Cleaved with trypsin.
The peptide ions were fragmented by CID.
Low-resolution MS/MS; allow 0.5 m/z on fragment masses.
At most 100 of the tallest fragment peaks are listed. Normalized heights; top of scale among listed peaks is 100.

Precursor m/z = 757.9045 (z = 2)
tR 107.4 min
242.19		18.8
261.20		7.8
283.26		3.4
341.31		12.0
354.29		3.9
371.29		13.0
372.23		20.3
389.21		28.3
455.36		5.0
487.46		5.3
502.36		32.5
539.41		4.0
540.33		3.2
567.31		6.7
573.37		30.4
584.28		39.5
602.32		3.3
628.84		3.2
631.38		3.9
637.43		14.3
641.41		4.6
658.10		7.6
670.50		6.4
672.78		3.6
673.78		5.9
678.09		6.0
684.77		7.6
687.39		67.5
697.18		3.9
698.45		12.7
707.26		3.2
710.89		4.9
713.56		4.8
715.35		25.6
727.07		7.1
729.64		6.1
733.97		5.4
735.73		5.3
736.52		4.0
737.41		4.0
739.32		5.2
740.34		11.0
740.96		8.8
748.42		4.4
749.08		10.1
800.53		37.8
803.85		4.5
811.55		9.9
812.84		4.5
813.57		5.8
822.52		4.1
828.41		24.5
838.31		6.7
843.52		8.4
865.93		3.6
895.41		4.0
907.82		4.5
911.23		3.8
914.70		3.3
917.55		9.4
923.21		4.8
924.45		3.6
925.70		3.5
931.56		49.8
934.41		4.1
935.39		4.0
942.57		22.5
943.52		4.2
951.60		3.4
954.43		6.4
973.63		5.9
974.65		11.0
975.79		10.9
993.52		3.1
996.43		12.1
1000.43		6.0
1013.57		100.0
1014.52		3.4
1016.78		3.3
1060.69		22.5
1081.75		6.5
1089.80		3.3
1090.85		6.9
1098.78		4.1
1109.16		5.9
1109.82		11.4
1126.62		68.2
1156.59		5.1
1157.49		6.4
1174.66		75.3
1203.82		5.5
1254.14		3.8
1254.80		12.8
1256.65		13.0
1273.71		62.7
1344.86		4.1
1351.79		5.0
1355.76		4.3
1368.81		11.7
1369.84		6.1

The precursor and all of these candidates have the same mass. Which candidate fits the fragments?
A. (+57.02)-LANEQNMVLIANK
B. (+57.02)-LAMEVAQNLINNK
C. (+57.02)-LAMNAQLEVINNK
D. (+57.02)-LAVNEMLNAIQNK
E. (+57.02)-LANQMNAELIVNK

Choice D ((+57.02)-LAVNEMLNAIQNK). Counting the matched b and y ions gives 9 for A, 14 for B, 9 for C, 24 for D and 11 for E.

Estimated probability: 85%
Peaks accounted for: b9 (1013.57), y10 (1174.66), b10 (1126.62), y6 (687.39), y11 (1273.71), y8 (931.56), b5 (584.28), y7 (800.53), y4 (502.36), y5 (573.37), y3 (389.21), b6 (715.35), b7 (828.41), y9 (1060.69), b8 (942.57), y3-NH3 (372.23), b2 (242.19), y11²⁺ (637.43), y3-H2O (371.29), y11-NH3 (1256.65), b11 (1254.80), b6-NH3 (698.45), b3 (341.31), b12 (1368.81), precursor-H2O²⁺ (749.08), b7-NH3 (811.55), y2 (261.20), b5-NH3 (567.31), y6-NH3 (670.50), b12+i (1369.84), y10-H2O (1156.59), b12-NH3 (1351.79), b4 (455.36), b8+i (943.52), b9+i (1014.52)